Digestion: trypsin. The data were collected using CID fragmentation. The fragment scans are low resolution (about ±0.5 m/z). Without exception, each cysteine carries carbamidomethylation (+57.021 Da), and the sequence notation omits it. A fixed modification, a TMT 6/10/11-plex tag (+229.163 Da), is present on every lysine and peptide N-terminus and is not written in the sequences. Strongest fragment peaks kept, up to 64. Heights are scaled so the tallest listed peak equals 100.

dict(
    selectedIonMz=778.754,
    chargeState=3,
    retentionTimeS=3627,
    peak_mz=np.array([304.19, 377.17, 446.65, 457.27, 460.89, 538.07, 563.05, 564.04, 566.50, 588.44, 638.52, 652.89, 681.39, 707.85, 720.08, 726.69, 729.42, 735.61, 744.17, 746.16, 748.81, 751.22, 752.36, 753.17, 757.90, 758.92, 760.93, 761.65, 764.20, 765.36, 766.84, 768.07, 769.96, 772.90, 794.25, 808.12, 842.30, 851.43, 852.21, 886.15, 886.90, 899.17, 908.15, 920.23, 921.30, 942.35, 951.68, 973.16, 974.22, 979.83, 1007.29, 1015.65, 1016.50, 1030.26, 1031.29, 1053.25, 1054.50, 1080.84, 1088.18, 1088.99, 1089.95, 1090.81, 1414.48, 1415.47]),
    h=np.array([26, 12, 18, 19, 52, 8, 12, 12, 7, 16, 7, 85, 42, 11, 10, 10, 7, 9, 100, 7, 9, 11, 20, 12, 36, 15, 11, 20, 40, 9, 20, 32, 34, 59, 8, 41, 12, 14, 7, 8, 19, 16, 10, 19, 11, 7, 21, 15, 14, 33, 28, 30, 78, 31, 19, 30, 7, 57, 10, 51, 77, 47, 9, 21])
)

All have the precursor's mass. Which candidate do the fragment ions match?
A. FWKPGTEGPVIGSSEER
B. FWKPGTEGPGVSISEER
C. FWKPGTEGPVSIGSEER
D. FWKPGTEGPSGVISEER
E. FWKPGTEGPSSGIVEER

Final answer: B, FWKPGTEGPGVSISEER. Series b and y, matched ions: 20 for A, 24 for B, 20 for C, 21 for D and 19 for E.

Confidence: 99%
Fragment assignments:
652.89	b7++
1016.50	b15++
772.90	prec-H2O+++
1080.84	b16++
460.89	b3++
681.39	b8++
808.12	b11++
979.83	y16++
1007.29	b15-H2O++
304.19	y2
951.68	b14++
886.90	y15++
899.17	b13-H2O++
588.44	b6++
851.43	b12++
377.17	b1
707.85	y14++
908.15	b13++
538.07	b5++
942.35	b14-H2O++